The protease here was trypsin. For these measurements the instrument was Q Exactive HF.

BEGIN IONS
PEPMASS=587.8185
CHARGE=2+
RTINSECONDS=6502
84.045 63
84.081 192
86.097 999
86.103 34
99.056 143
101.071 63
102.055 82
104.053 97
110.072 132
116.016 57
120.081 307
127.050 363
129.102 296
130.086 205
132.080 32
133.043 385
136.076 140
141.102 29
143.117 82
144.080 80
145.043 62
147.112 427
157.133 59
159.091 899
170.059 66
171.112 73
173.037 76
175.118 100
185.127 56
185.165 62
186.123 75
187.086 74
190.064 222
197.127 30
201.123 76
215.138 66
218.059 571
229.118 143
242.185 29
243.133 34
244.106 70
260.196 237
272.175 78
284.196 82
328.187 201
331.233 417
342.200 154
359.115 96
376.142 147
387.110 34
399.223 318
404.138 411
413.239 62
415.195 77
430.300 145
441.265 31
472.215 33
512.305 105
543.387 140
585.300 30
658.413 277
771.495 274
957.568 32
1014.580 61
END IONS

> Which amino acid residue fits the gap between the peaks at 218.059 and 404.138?
A residue mass of 186.079, that of tryptophan (W), matches the observed gap of 186.079.

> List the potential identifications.
#1 C[Carbamidomethyl]GWIDLVALK (confidence 0.99)

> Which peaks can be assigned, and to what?
86.10 imm L/I, 159.09 imm W, 218.06 b2, 147.11 y1, 331.23 y3, 404.14 b3, 133.04 a1, 399.22 int. DLVA, 129.10 y1-H2O, 658.41 y6, 771.50 y7, 260.20 y2, 190.06 a2, 130.09 y1-NH3, 328.19 int. DLV, 84.08 imm K-NH3, 342.20 int. IDL, 376.14 a3, 430.30 y4, 229.12 int. ID, 543.39 y5, 143.12 int. VA-CO, 284.20 int. LVA, 415.20 int. WID, 201.12 int. ID-CO, 171.11 int. VA, 244.11 int. GW, 157.13 int. AL-CO, 185.13 int. AL, 472.22 int. GWID, 957.57 y8, 242.19 y2-H2O

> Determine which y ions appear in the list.
y1, y2, y3, y4, y5, y6, y7 and y8.